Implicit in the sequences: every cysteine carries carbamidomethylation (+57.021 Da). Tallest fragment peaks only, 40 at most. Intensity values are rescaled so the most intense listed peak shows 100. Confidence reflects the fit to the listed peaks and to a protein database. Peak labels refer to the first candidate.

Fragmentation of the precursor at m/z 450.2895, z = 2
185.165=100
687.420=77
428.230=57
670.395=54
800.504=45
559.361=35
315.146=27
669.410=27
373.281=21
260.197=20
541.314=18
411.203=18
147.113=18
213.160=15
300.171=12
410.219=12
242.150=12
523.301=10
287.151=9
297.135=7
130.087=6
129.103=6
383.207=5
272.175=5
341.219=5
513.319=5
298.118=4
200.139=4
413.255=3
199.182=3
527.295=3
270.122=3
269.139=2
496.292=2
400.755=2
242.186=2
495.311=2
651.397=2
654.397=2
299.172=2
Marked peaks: y1 +K (147.113) | y2 +I (260.197) | y3 +L (373.281) | y4 +W (559.361) | y5 +Q (687.420) | y6 +I (800.504) | y6++ (400.755) | b2 +VI (213.160) | b3 +Q (341.219) | b4 +W (527.295) | y1-H2O (129.103) | y1-NH3 (130.087) | y2-H2O (242.186) | y5-NH3 (670.395) | a2 (185.165) | internal-IQ (242.150) | internal-WL-CO (272.175) | internal-QW-CO (287.151) | internal-WL (300.171) | internal-QW (315.146) | internal-WLI (413.255) | internal-IQW (428.230) | internal-IQWL (541.314)
Top candidate: VIQWLIK
Est. probability: 99%
Elemental formula: C45H74N10O9
Monoisotopic mass: 898.5640 Da
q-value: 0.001
Protein: Adenosine kinase (LOC113503681, A0A7E5WMF2)
Species: Trichoplusia ni
Measured neutral mass: 898.564 Da

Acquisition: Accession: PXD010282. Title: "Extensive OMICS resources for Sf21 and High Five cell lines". Organisms in this study: Spodoptera frugiperda and Trichoplusia ni. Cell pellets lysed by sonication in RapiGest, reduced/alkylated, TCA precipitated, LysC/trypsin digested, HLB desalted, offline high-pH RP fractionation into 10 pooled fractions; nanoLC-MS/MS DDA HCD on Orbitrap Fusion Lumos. Recorded for this sample: strain: High Five; material: cells; extract: tryptic peptides, high pH reversed-phase prefractionated; method: MaxQuant Andromeda peak list, HCD FTMS. The proteins were cleaved with trypsin. Where isotope peaks gave a fragment's charge, it was converted to its singly charged m/z.